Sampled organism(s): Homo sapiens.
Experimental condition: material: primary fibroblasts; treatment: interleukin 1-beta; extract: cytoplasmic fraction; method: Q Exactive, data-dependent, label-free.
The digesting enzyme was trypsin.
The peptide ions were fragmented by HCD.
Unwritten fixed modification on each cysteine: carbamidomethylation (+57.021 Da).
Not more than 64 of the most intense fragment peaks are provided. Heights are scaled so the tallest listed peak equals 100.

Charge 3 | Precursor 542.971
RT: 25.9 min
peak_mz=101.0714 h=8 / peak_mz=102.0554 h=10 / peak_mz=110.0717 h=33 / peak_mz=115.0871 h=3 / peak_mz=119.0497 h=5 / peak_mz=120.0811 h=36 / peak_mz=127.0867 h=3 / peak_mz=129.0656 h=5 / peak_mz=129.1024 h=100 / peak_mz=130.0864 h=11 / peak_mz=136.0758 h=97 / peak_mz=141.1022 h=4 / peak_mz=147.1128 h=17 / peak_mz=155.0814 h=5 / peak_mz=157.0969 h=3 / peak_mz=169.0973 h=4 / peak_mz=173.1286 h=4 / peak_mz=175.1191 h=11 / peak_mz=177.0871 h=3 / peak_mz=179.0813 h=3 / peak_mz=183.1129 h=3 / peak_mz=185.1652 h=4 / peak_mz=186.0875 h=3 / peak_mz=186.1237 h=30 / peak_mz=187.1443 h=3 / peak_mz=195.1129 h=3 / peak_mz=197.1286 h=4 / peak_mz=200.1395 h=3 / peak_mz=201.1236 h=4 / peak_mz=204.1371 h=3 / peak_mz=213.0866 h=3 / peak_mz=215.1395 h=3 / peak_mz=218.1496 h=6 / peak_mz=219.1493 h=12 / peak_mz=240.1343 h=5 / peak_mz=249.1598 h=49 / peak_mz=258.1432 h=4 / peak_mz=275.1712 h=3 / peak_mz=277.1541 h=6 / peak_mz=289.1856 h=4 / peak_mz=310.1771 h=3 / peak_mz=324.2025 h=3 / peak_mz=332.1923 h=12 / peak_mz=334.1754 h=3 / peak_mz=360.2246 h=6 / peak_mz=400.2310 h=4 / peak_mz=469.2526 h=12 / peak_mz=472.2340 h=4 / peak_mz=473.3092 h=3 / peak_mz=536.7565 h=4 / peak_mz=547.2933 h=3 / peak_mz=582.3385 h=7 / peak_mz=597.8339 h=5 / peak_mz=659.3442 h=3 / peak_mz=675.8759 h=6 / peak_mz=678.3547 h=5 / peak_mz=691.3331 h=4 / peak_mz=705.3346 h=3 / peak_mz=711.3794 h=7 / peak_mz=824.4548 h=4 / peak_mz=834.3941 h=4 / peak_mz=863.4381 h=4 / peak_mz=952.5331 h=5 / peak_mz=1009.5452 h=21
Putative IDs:
#1 YIGVGKGGALELHGQK 99%
Mods: none; Explained intensity: 70%; Bond coverage: 12 of 15; From protein: Cell migration-inducing and hyaluronan-binding protein (CEMIP, Q8WUJ3); Protein's organism: Homo sapiens
Marked peaks: imm Q = 101.07 | imm E = 102.06 | imm H = 110.07 | internal GA = 129.07 | y1-H2O = 129.10 | y1-NH3 = 130.09 | imm Y = 136.08 | y1 = 147.11 | internal GV = 157.10 | internal GQ = 186.09 | internal GK = 186.12 | a2 = 249.16 | y2-NH3 = 258.14 | y2 = 275.17 | b2 = 277.15 | y3 = 332.19 | b3 = 334.18 | y4 = 469.25 | y5 = 582.34 | y12++ = 597.83 | y14++ = 675.88 | y6 = 711.38 | y7 = 824.45 | y9 = 952.53 | y10 = 1009.55